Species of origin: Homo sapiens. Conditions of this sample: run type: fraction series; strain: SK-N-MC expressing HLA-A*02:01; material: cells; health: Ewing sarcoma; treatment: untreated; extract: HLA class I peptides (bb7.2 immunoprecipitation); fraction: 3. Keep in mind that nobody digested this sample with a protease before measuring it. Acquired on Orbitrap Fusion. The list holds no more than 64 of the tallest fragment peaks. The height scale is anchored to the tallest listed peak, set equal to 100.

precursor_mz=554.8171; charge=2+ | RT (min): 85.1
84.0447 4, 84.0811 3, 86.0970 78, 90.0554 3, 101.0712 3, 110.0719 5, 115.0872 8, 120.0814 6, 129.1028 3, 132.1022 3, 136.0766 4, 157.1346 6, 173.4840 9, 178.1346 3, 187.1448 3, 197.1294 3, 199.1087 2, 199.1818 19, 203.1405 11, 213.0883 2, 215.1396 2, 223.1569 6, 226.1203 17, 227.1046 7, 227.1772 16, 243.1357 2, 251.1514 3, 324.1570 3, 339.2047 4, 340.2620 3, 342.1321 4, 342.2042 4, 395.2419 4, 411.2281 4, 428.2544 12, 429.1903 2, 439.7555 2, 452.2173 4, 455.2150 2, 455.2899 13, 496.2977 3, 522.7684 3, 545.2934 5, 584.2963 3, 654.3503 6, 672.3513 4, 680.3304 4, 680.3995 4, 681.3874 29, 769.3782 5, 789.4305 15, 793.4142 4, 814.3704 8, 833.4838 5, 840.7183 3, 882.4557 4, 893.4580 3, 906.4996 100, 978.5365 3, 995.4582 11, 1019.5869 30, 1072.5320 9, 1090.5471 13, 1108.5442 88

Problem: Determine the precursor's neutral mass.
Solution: Evaluating 2 × (m/z − 1.00728) gives 1107.620 Da.

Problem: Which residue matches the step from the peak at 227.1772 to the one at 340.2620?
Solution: The gap amounts to 113.0848; the matching residue is leucine or isoleucine (L/I) at residue mass 113.0841.

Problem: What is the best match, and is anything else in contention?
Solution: LLIDPEPQIA
Confidence: high, 99%

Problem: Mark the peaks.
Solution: 90.0554 is y1; 203.1405 is y2; 428.2544 is y4; 654.3503 is y6; 769.3782 is y7; 882.4557 is y8; 227.1772 is b2; 340.2620 is b3; 455.2899 is b4; 681.3874 is b6; 906.4996 is b8; 1019.5869 is b9; 411.2281 is y4-NH3; 199.1818 is a2; 199.1087 is int PE-CO; 213.0883 is int DP; 226.1203 is int PQ; 227.1046 is int PE; 324.1570 is int PEP; 339.2047 is int PQI; 342.1321 is int DPE; 342.2042 is int LID; 452.2173 is int PEPQ; 455.2150 is int IDPE; 84.0447 is imm E-H2O; 86.0970 is imm L/I; 101.0712 is imm Q

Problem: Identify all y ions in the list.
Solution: y1, y2, y4, y6, y7 and y8.